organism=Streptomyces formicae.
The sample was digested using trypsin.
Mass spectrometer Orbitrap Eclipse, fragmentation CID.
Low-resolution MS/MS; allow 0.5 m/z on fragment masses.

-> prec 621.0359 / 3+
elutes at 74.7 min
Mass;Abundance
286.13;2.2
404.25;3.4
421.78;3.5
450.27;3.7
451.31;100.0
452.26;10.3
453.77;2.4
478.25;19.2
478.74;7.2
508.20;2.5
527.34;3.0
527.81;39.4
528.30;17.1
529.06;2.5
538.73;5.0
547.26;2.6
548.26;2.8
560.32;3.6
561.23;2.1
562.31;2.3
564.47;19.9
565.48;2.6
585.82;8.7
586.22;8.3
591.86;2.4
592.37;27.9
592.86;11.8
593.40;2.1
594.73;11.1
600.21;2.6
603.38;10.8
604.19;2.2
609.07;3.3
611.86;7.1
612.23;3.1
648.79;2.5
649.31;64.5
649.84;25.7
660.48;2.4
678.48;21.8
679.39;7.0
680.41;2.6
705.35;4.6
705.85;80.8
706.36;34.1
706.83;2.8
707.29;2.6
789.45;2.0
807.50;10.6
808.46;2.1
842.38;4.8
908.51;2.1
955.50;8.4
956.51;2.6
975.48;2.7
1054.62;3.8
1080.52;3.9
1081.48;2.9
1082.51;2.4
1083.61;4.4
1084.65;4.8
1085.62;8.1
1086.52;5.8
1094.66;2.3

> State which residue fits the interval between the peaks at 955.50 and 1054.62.
Gap 99.12: valine (V), residue mass 99.07.

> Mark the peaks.
451.31 [y1] | 564.47 [y2] | 678.48 [y4] | 807.50 [y5] | 404.25 [y5^2] | 453.77 [y6^2] | 591.86 [y8^2] | 842.38 [b5] | 955.50 [b6] | 478.25 [b6^2] | 1054.62 [b7] | 527.81 [b7^2] | 649.31 [b10^2] | 705.85 [b11^2] | 603.38 [y3-H2O] | 660.48 [y4-H2O] | 789.45 [y5-H2O] | 452.26 [y1 13C] | 565.48 [y2 13C] | 604.19 [y3-H2O 13C] | 808.46 [y5 13C] | 956.51 [b6 13C]

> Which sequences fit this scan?
[TMTpro]-TTTAYLVEGGLK[TMTpro]
Posterior probability: 0.99

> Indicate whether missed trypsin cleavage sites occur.
It has none.

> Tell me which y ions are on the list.
y1, y2, y4, y5, y6 and y8.

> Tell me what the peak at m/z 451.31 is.
The ion observed at m/z 451.31 is y1. It represents the last residue (K), charge 1+.